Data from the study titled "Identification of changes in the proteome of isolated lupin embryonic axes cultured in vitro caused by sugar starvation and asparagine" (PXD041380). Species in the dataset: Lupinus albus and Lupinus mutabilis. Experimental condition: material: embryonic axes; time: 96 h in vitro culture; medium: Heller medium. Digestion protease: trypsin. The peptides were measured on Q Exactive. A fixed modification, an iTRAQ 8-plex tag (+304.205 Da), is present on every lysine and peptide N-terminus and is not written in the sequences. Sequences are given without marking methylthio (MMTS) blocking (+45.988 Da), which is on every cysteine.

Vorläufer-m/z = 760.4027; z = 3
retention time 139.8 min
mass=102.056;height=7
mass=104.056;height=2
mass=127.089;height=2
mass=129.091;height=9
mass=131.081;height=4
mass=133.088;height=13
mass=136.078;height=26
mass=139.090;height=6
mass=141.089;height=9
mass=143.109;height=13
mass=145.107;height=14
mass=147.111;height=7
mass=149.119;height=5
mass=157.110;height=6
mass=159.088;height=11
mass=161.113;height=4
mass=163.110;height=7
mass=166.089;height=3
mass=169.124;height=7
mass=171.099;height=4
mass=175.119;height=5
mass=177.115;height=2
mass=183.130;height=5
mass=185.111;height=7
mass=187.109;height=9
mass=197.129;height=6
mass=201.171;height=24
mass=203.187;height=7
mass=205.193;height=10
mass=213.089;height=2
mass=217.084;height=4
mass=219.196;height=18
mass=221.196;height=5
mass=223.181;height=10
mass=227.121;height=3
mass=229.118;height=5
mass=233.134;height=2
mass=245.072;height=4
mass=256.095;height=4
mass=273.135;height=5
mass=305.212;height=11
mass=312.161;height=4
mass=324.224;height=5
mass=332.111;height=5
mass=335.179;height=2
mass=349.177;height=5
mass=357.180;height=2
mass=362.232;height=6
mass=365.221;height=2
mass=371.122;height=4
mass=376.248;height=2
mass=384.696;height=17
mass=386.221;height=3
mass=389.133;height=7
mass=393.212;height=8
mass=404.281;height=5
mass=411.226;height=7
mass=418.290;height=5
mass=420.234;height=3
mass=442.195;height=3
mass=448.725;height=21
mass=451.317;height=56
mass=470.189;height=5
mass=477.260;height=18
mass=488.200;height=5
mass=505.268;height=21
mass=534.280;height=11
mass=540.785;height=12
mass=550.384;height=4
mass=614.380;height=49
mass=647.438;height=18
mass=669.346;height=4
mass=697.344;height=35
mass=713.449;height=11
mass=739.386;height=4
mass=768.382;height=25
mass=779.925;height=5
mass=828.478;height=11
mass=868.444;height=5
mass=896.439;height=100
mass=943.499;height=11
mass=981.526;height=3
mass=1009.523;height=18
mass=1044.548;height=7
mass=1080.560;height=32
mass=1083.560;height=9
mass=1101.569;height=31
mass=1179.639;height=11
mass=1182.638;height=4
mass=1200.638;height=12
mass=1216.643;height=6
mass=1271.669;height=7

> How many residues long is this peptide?
Number of residues: 16.

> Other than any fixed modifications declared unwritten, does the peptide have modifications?
No, nothing to report.

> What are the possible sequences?
1. GNGYAQIAVGTDDVYK: high, 90%

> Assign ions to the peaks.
{"tag ion": 305.21, "b1": 362.23, "y1": 451.32, "y2": 614.38, "y3": 713.45, "y4": 828.48, "y5": 943.50, "y6": 1044.55, "y7-18": 1083.56, "y7": 1101.57, "y8-18": 1182.64, "y8": 1200.64, "y9": 1271.67}